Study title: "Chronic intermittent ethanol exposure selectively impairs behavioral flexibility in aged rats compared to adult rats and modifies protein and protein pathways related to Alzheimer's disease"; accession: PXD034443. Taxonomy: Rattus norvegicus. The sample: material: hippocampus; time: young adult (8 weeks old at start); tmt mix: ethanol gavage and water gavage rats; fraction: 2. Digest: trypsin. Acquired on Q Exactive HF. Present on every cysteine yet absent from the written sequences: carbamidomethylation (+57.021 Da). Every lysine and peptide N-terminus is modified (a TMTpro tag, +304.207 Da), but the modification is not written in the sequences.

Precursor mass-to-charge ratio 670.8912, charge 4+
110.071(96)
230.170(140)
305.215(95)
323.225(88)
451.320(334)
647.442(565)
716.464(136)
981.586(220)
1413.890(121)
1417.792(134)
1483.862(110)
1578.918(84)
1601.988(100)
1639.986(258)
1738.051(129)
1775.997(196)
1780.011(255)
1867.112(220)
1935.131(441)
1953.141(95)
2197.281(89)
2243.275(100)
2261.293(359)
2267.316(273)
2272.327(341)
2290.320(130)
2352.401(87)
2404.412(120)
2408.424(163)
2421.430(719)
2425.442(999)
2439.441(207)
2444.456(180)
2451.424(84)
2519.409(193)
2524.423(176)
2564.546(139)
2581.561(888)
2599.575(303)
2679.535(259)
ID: KEDKPEVQS[Phospho]PVK
Conf.: 0.99
Monoisotopic mass: 2679.5355 Da; Intensity explained: 21%; Taxon: Rattus norvegicus; Measured neutral mass: 2679.536 Da
Peak labels: 451.320 -> y1, 647.442 -> y3, 981.586 -> b3, 1413.890 -> b4, 1639.986 -> b6, 1867.112 -> b8, 716.464 -> y4-H3PO4, 1601.988 -> y9-H3PO4, 305.215 -> intact tag